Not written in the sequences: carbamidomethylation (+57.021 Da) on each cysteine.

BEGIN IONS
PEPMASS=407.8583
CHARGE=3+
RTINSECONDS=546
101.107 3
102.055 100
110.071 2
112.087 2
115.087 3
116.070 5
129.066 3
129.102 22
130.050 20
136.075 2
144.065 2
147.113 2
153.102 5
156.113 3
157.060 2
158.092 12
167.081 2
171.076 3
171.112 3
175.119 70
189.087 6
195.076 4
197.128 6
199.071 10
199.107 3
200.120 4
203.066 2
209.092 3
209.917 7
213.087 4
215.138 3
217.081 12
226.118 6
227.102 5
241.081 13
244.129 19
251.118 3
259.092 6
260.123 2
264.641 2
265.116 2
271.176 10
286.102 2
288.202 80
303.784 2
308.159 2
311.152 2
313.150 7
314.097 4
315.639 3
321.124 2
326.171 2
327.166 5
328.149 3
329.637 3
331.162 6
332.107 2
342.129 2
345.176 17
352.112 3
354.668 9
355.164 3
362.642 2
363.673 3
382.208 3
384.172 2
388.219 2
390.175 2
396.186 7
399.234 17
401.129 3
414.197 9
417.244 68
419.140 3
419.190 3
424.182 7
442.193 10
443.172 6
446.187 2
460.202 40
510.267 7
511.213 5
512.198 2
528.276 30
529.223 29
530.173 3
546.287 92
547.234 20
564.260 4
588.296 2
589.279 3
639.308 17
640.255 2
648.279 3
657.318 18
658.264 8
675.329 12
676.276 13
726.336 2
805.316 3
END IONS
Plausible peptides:
  KDTDSEEEIR | very strong
Modifications: none; Formula: C48H80N14O23; Mass error: +0.8 ppm; Explained intensity: 75%; Backbone bonds with an ion: 8 of 9; Observed mass: 1220.553 Da; Peptide ends: one end was not made by the enzyme; Order taken from the database: K1-D2
Identified fragments:
  101.107 a1
  102.055 Imm-E
  112.087 Imm-R-NH3
  158.092 y1-NH3
  175.119 y1
  189.087 int DT-CO
  199.071 int DT-H2O
  200.120 y3-H2O(2+)
  203.066 int DS
  217.081 int DT
  226.118 b2-H2O
  227.102 b2-NH3
  241.081 int EE-H2O
  244.129 b2
  259.092 int EE
  264.641 y4-H2O(2+)
  265.116 b5-H2O(2+)
  271.176 y2-NH3
  288.202 y2
  314.097 int DTD-H2O
  327.166 b3-H2O
  328.149 b3-NH3
  329.637 b6-H2O(2+)
  332.107 int DTD
  345.176 b3
  399.234 y3-H2O
  417.244 y3
  419.140 int DTDS
  442.193 b4-H2O
  443.172 b4-NH3
  460.202 b4
  528.276 y4-H2O
  529.223 b5-H2O
  546.287 y4
  547.234 b5
  648.279 a6
  657.318 y5-H2O
  658.264 b6-H2O
  675.329 y5
  676.276 b6
  805.316 b7

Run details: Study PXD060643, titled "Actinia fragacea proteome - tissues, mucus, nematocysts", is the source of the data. Taxon: Actinia fragacea. Sample details: extract: SDT buffer protein extract, trypsin digest. For digestion, trypsin was used. Acquisition details: instrument Q Exactive HF, fragmentation HCD.